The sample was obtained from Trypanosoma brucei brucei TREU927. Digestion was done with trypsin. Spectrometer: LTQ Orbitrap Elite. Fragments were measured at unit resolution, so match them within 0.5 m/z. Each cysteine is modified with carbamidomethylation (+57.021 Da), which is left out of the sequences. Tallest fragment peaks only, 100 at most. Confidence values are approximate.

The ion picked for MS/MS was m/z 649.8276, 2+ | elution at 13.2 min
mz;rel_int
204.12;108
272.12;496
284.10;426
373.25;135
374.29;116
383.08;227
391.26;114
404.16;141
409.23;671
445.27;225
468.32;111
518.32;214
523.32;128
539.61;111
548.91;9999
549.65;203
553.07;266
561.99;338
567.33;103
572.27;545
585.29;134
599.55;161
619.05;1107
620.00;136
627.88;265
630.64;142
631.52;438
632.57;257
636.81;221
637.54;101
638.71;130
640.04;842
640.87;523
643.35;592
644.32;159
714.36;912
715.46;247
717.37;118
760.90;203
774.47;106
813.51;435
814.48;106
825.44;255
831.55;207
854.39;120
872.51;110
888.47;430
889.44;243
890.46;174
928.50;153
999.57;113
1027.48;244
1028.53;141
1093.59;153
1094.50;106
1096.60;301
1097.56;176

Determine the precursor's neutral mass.
1297.641 Da, found by subtracting 1.00728 from the m/z and multiplying the difference by 2.

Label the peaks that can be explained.
409.23 [y3 +HPR], 572.27 [y4 +Y], 643.35 [y5 +A], 714.36 [y6 +A], 813.51 [y7 +V], 1096.60 [y10 +PAD], 548.91 [y10^2+], 1027.48 [b10], 644.32 [y5 iso1], 715.46 [y6 iso1], 814.48 [y7 iso1], 1028.53 [b10 iso1], 1097.56 [y10 iso1]

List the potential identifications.
TTPADVAAYHPR
Certainty: secure
Other contenders: none

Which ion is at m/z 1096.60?
That's y10 at m/z 1096.60, in other words the last 10 residues (PADVAAYHPR), charge 1+.